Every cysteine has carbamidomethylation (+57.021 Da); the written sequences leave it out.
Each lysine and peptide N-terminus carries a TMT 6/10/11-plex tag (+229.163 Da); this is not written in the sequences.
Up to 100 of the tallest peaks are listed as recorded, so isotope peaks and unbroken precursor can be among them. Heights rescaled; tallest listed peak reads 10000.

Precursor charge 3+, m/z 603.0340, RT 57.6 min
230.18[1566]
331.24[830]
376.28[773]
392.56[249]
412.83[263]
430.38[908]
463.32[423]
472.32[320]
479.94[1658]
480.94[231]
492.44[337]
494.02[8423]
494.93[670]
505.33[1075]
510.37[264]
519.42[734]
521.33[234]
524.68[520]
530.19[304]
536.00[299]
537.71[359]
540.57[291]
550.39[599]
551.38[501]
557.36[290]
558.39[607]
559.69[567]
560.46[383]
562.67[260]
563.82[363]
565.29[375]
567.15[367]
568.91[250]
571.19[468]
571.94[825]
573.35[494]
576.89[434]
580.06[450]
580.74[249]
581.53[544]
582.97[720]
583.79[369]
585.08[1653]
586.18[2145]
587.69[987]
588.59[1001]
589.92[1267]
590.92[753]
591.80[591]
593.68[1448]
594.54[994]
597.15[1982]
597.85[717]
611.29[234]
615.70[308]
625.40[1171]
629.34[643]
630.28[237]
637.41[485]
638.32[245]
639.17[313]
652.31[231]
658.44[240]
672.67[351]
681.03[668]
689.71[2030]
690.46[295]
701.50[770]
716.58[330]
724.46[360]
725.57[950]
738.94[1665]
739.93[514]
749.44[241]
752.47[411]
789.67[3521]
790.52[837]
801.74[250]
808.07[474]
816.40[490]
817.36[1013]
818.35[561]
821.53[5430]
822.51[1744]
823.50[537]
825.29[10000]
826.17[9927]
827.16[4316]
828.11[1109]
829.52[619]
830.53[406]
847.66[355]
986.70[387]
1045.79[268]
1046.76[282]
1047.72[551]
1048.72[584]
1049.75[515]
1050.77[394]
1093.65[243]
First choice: TVQAKPSSSSK [0.99]
Theoretical neutral mass: 1806.0819 Da | Precursor error: -1.0 ppm | Matched intensity: 31% | Backbone bonds with an ion: 10 of 10 | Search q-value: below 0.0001 | From protein: Glutamine and serine-rich protein 1 (QSER1, Q2KHR3) | Species: Homo sapiens | Neutral mass: 1806.080 Da
Fragment annotation: 376.28: y1, 463.32: y2, 550.39: y3, 637.41: y4, 724.46: y5, 821.53: y6, 589.92: y7^2+, 625.40: y8^2+, 689.71: y9^2+, 738.94: y10^2+, 331.24: b1, 430.38: b2, 558.39: b3, 986.70: b5, 494.02: b5^2+, 586.18: b7^2+, 597.15: prec-H2O^3+, 638.32: y4 isotope, 822.51: y6 isotope

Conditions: The sample was taken from Homo sapiens. Enzymatic digestion was performed using trypsin. Data were collected with CID fragmentation on Orbitrap Fusion. Fragments were measured at unit resolution, so match them within 0.5 m/z.